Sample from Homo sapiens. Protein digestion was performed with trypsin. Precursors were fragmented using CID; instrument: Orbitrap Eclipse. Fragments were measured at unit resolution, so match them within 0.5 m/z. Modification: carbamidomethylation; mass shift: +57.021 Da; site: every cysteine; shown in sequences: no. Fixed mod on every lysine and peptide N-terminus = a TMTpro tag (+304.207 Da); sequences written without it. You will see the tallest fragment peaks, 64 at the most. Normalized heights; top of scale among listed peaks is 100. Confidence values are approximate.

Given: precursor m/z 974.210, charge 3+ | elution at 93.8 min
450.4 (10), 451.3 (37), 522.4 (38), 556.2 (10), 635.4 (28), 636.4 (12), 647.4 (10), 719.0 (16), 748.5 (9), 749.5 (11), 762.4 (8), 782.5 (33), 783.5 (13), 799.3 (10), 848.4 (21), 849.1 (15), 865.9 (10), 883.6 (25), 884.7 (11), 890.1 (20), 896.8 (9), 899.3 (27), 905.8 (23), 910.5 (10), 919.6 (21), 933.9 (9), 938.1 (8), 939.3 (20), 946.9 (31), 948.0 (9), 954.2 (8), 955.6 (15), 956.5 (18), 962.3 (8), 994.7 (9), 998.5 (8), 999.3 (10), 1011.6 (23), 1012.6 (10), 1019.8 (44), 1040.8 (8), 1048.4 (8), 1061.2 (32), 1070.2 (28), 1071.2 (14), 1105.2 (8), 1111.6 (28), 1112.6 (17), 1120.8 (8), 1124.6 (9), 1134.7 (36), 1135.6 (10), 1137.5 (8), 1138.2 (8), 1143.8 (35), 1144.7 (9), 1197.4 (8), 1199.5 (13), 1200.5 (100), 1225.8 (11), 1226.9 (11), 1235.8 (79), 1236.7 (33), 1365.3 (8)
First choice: VGADN[Deamidated]HVLPLDCVTLQTFLAK
Match probability: 98%
Modifications: deamidation on N5 | Molecular formula: C119[13C]14H216N28[15N]4O38S | Calculated mass: 2919.6025 Da | Share of listed intensity explained: 68% | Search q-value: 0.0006 | Protein: Glycogen debranching enzyme (AGL, P35573) | Neutral mass: 2919.608 Da | Stretches of unproven order: V1-D4, P9-D11, C12-V13
Matched peaks: 1200.5 (b19++), 1235.8 (b20++), 1019.8 (b16++), 522.4 (y2), 451.3 (y1), 1134.7 (b18-H2O++), 1143.8 (b18++), 782.5 (y4), 1061.2 (b17-H2O++), 1111.6 (b8), 1070.2 (b17++), 635.4 (y3), 883.6 (y5), 905.8 (y13++), 1011.6 (y6), 848.4 (b13++), 890.1 (b14-H2O++), 1112.6 (b8 iso1), 719.0 (b11++), 955.6 (b15++), 783.5 (y4 iso1), 636.4 (y3 iso1), 1225.8 (y8), 884.7 (y5 iso1), 1226.9 (y8 iso1), 647.4 (b4), 556.2 (b8++), 1012.6 (y6 iso1), 450.4 (b6++), 1124.6 (y7), 998.5 (b7), 762.4 (b5), 962.3 (y14++), 1137.5 (y17++)